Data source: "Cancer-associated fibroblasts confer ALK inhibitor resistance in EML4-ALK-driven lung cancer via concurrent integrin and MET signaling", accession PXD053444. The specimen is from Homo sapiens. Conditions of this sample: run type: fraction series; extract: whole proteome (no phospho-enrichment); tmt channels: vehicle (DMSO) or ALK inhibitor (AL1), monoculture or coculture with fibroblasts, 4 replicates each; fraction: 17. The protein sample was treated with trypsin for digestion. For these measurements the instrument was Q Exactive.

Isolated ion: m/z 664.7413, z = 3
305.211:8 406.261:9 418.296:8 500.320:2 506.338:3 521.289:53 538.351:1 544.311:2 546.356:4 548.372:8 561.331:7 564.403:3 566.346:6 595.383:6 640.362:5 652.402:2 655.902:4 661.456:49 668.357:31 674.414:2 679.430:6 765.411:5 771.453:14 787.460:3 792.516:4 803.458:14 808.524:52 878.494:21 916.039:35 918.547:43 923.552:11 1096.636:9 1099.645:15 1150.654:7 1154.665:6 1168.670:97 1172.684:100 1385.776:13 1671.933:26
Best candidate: [TMTpro]-IQQEQRILLDK[TMTpro] (prob. 0.90)
Formula: C76[13C]14H156N20[15N]4O25
Error: -0.2 ppm
Intensity explained: 11%
Backbone bonds with an ion: 9 of 10
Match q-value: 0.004
Protein: Uveal autoantigen with coiled-coil domains and ankyrin repeats (UACA, Q9BZF9)
Neutral mass: 1991.202 Da
Residues the ladder does not order: Q5-R6
Fragment matches: 305.211 [whole tag]; 418.296 [b1]; 544.311 [b6++]; 546.356 [b2]; 566.346 [y2]; 595.383 [y7++]; 674.414 [b3]; 679.430 [y3]; 771.453 [b10++]; 792.516 [y4]; 803.458 [b4]